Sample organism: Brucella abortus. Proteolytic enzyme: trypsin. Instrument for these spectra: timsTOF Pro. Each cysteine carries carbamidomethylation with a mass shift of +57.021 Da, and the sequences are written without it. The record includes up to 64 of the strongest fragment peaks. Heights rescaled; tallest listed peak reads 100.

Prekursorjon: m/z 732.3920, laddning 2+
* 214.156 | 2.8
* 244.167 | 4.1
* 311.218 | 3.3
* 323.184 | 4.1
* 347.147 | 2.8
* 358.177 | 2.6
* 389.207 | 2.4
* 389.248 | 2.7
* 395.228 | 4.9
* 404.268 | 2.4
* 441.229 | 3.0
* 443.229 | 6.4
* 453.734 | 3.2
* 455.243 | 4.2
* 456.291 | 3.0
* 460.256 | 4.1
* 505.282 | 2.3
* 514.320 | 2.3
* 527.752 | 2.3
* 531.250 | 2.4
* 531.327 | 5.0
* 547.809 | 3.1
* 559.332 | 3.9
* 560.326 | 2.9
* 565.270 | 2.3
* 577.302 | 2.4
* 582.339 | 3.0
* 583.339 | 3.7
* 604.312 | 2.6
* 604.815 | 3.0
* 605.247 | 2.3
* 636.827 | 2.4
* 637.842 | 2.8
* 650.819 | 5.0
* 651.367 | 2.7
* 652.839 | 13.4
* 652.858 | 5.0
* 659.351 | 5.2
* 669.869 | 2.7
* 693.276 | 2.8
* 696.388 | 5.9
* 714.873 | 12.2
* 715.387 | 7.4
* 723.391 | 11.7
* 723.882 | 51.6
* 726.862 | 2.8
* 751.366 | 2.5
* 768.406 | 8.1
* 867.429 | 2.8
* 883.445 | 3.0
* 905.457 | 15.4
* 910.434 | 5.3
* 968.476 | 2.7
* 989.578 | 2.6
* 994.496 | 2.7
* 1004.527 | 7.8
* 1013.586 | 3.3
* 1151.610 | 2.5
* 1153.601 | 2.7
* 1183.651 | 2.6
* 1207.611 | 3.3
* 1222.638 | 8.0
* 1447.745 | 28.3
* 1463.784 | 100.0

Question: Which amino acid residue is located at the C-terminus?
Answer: Lysine (K)

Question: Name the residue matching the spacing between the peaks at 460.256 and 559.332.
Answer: Delta = 99.076; match: valine (V) (residue mass 99.068).

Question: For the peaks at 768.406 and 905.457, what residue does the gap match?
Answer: The two peaks differ by 137.051; this matches histidine (H), residue mass 137.059.

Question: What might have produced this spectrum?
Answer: QLAFVHADQIGHK
Assignment confidence: 99%

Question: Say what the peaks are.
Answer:
mz,ion
582.339,y5
768.406,y7 +AD
905.457,y8 +H
1004.527,y9 +V
1151.610,y10 +F
1222.638,y11 +A
460.256,b4
559.332,b5 +V
696.388,b6 +H
659.351,b12^2
323.184,y3-18
751.366,y7-17
443.229,b4-17
650.819,b12-17^2
214.156,a2
723.391,precursor-18^2
723.882,precursor-17^2
1463.784,precursor
455.243,int(AFVH)